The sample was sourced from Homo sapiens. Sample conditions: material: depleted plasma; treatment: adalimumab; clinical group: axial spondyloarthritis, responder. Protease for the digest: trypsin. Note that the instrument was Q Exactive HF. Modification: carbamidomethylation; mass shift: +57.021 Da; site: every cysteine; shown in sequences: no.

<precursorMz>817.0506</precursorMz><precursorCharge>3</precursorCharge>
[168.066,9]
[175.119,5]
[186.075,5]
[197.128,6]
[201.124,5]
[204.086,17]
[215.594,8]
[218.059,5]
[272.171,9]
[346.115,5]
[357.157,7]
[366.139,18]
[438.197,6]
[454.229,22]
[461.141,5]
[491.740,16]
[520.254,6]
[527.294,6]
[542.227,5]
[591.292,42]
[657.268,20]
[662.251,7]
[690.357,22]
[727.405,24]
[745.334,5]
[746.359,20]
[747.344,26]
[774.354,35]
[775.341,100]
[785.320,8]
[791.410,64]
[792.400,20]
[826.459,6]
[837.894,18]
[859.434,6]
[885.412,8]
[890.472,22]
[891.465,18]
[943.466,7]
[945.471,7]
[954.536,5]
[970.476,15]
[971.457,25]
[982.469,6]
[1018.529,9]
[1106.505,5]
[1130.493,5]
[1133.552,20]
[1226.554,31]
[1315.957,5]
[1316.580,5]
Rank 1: RQECSIPVCGQDQVTVAM[Oxidation]TPR via the M+1 peak
Reliability: uncertain, 50%
Close rivals: RQ[Deamidated]ECSIPVCGQDQVTVAM[Oxidation]TPR - outside chance, 35%; none of these - outside chance, 15%
A deamidated peptide is hard to tell from a heavier isotope of the unmodified one.
Source protein: Prothrombin (F2, P00734) | Protein's organism: Homo sapiens | Precursor neutral mass: 2448.130 Da (M+1 peak)
Identified fragments for the first candidate: {"y1": 175.119, "y2": 272.171, "int(CGQ)": 346.115, "int(PVC)": 357.157, "int(CGQD)": 461.141, "y4": 520.254, "y5-CH4SO": 527.294, "y5": 591.292, "int(PVCGQD)": 657.268, "y6": 690.357, "y7-CH4SO": 727.405, "a6": 746.359, "b6": 774.354, "y7": 791.410, "y15^2": 837.894, "y8": 890.472, "y9-CH4SO": 954.536, "b8": 970.476, "y9": 1018.529, "b9": 1130.493, "y10": 1133.552}